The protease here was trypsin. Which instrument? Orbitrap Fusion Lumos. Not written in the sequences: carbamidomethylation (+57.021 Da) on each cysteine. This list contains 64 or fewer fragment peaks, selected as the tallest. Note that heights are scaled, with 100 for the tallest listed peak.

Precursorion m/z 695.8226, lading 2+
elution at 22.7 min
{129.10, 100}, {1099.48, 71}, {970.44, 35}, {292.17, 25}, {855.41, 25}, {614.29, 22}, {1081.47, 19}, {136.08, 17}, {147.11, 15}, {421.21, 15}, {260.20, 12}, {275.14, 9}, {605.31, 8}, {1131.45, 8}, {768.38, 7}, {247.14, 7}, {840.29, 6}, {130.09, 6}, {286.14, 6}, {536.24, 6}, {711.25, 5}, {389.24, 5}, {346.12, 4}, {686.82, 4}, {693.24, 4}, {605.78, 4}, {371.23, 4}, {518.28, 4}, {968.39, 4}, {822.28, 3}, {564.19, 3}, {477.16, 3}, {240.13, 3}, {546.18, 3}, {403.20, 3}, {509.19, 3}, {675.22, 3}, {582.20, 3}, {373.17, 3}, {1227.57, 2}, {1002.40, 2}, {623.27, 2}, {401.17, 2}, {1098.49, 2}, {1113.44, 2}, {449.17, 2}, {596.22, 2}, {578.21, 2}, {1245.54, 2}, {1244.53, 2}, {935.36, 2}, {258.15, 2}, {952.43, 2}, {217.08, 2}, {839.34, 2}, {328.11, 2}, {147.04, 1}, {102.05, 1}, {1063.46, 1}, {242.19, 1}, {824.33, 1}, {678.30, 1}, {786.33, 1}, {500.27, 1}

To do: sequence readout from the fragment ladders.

Precursor m/z 695.8226 at 2+ works out to 1389.631 Da neutral mass.

y ladder from the C-terminus, baseline water + proton = 19.018:
y1 147.11: +128.09 = K
y2 260.20: +113.09 = L/I
y3 389.24: +129.04 = E
y4 518.28: +129.04 = E
y5 605.31: +87.03 = S
y6 768.38: +163.07 = Y
y7 855.41: +87.03 = S
y8 970.44: +115.03 = a gap consistent with D
y9 1099.48: +129.04 = E
y10 1227.57: +128.09 = K
Beyond the last y ion, up to the whole peptide (MH+): 163.07 = Y

We read the b series from the N-terminus, starting from a proton (1.007):
b2 292.17: +291.16 = maybe K + Y; order not shown
b3 421.21: +129.04 = E
b4 536.24: +115.03 = a gap consistent with D
b5 623.27: +87.03 = S
b6 786.33: +163.06 = Y
b8 1002.40: +216.07 = maybe D + T, or E + S; order not shown
b9 1131.45: +129.05 = E
b10 1244.53: +113.08 = L/I
From the final b ion to the full peptide (MH+, water subtracted): 128.10 = K

The steps fix YKE[gap 115.03]SYSEELK, where a mass stands for residues that they leave open. L = Leu or Ile.

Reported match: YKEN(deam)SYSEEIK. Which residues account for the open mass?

115.03 Da is N(deam), whose residues add up to 115.027.
The peptide's calculated mass is 1389.630 Da.

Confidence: 0.99
Ion assignments: 102.05 immonium E | 129.10 y1-H2O | 130.09 y1-NH3 | 136.08 immonium Y | 147.11 y1 | 217.08 internal SE | 240.13 internal KE-H2O | 242.19 y2-H2O | 258.15 internal KE | 260.20 y2 | 275.14 b2-NH3 | 292.17 b2 | 328.11 internal SEE-H2O | 346.12 internal SEE | 371.23 y3-H2O | 373.17 internal KEN(deam) | 389.24 y3 | 403.20 b3-H2O | 421.21 b3 | 500.27 y4-H2O | 509.19 internal YSEE | 518.28 y4 | 536.24 b4 | 605.31 y5 | 605.78 y10-NH3 2+ | 614.29 y10 2+ | 623.27 b5 | 686.82 p-H2O 2+ | 768.38 y6 | 786.33 b6 | 855.41 y7 | 952.43 y8-H2O | 970.44 y8 | 1002.40 b8 | 1081.47 y9-H2O | 1099.48 y9 | 1113.44 b9-H2O | 1131.45 b9 | 1227.57 y10 | 1244.53 b10 | 1245.54 b10 13C